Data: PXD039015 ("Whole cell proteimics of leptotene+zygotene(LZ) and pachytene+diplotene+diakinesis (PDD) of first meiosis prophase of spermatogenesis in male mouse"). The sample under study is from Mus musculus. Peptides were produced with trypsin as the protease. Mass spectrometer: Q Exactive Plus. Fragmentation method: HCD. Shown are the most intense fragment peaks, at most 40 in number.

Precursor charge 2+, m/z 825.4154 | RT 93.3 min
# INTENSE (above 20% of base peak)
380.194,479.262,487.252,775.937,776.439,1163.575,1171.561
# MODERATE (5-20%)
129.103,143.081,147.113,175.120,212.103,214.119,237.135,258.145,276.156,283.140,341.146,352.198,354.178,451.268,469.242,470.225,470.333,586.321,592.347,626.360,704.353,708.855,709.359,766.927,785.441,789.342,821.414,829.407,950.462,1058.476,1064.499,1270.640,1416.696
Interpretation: [+42.0106]-SLHVLNDENVPNEK
Conf.: 0.99
PTMs: acetylation on the N-terminus | Intensity explained: 71% | Bonds covered: 10 of 13 | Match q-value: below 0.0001 | Protein match: Transforming acidic coiled-coil-containing protein 3 (Tacc3, Q9JJ11) | Position in protein: 2-15 | Protein's organism: Mus musculus | Order not fixed by the main ion series: S1-L2, N6-D7, P11-N12
Fragment matches: y1-H2O at 129.103, y1 at 147.113, internal PN at 212.103, internal NV at 214.119, internal HV at 237.135, y2-H2O at 258.145, y2 at 276.156, internal PNE at 341.146, a3 at 352.198, b3 at 380.194, a4 at 451.268, y4-H2O at 469.242, y4-NH3 at 470.225, b4 at 479.262, y4 at 487.252, y5 at 586.321, b5 at 592.347, y12++ at 704.353, b7 at 821.414, y7 at 829.407, b8 at 950.462, y9 at 1058.476, b9 at 1064.499, b10 at 1163.575, y10 at 1171.561, y11 at 1270.640